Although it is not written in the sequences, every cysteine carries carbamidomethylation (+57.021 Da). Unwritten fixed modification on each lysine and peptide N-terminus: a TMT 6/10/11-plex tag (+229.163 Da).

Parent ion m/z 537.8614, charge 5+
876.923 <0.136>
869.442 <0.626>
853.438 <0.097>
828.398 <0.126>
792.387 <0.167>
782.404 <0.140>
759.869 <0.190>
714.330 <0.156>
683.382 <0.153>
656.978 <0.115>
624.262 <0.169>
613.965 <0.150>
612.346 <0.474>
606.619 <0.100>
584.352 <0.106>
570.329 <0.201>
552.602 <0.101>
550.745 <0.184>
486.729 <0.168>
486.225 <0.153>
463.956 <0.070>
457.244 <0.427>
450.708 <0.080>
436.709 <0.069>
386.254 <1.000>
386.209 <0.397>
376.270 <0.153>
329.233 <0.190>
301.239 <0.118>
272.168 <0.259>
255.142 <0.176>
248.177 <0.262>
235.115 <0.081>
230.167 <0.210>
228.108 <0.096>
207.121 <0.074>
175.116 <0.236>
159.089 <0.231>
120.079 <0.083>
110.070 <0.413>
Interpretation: VGPEAADPHGREHWAEM(ox)LANPR
Chance of being right: 99%
Calculated monoisotopic mass: 2684.3081 Da; Bonds covered: 12 of 21; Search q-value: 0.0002; Order not shown by the fragments: P3-E4, A6-D7, P8-A15
Matched peaks:
| m/z | ion |
|---|---|
| 175.12 | y1 |
| 272.17 | y2 |
| 386.21 | y3 |
| 457.24 | y4 |
| 570.33 | y5 |
| 329.23 | b1 |
| 386.25 | b2 |
| 612.35 | b4 |
| 683.38 | b5 |
| 869.44 | b7 |
| 613.97 | b15(3+) |
| 656.98 | b16(3+) |
| 255.14 | y2-NH3 |
| 782.40 | y7-CH4SO |
| 853.44 | y8-CH4SO |
| 450.71 | y8-NH3(2+) |
| 301.24 | a1 |
| 584.35 | a4 |
| 207.12 | PH-CO internal |
| 235.12 | PH internal |
| 714.33 | PHGREH internal |
| 110.07 | H immonium |
| 159.09 | W immonium |
| 230.17 | tag ion |

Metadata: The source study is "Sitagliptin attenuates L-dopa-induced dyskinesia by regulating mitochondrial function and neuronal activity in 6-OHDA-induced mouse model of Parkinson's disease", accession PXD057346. Species: Mus musculus. The protein sample was treated with trypsin for digestion. Precursors were fragmented using HCD; instrument: Orbitrap Exploris 240.